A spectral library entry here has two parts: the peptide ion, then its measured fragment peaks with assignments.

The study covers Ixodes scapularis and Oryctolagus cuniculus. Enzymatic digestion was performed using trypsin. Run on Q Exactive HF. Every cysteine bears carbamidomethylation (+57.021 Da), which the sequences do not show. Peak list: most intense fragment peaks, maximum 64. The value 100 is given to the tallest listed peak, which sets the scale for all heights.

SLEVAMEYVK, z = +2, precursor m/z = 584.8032
84.0454 8 imm. E-H2O
84.0817 17 imm. K-NH3
86.0974 54 imm. L/I
87.0562 7
91.0553 4
102.0559 9 imm. E
104.0537 2 imm. M
104.0714 6
110.0722 10
119.0500 3
120.0818 39
122.0821 44
127.0876 7
128.1080 3
129.1033 18 y1-H2O
130.0661 9
130.0872 8 y1-NH3
136.0767 44 imm. Y
147.1140 10 y1
156.0784 3
159.0928 20
173.1297 100 a2
175.1200 7
183.1143 8 b2-H2O
183.1506 2
185.1663 13
187.0880 3
187.1458 4
201.1248 44 b2
213.1612 3
215.1405 4 internal LE-CO
219.1505 4
229.1193 3 internal EV
233.1664 6
241.1358 3
243.1355 2 internal LE
246.1832 3 y2
258.1613 3
262.1197 2
265.1199 4 internal EY-CO
293.1156 3 internal EY
301.1911 3
308.0930 2
318.1496 4
330.1684 15 b3
335.1512 23
348.6801 2
409.2497 5 y3
441.7191 4
450.1786 2
455.7198 2
537.2119 10
538.2926 5 y4
614.3135 3
648.2441 3
666.2544 9
669.3312 4 y5
724.3517 2
740.3702 9 y6
749.2858 2
750.2977 2
829.3177 4
839.4372 5 y7
968.4767 4 y8
Confidence: 0.99

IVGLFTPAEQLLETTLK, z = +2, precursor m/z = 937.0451
129.1033 7 y1-H2O
136.0766 4
147.1140 3 y1
171.1141 3 internal GL
185.1661 31 a2
213.1614 23 b2
221.1297 3 internal FT-CO
225.1619 3
233.1662 4 internal LF-CO
249.1253 4 internal FT
254.1506 3
261.1616 3 internal LF
270.1827 73 b3
273.1606 3
308.0923 8
318.1830 16 internal GLF
326.2086 3
338.2449 7
344.1980 4 internal LFT-H2O
353.2205 13
355.2730 26 a4
362.2090 3 internal LFT
372.2307 3
383.2678 7 b4
389.2568 9
401.2214 14
412.2617 3
417.2523 10 internal VGLF
419.2296 7 internal GLFT
431.2682 4
455.2686 4
462.2942 7 y4
466.3067 7
500.2905 13
502.3427 7
514.3046 9
518.2974 7
532.3146 3
539.2873 3 internal PAEQL
591.3375 12 y5
613.3745 8 b6-H2O
621.8549 14 y11 2+
652.3685 4 internal PAEQLL
664.3452 3
704.4258 8 y6
781.4164 3
817.5146 4 y7
864.4544 3
882.4530 6
928.5273 3 b9
945.5653 8 y8
965.4863 4
1074.6113 6 y9
1078.5846 4
1145.6433 9 y10
1164.6196 3
1224.7053 3 y11-H2O
1225.6528 3
1242.7023 100 y11
1343.7516 34 y12
1473.8087 4 y13-NH3
1490.8250 23 y13
1492.8473 7
1660.9365 7 y15
Confidence: 0.99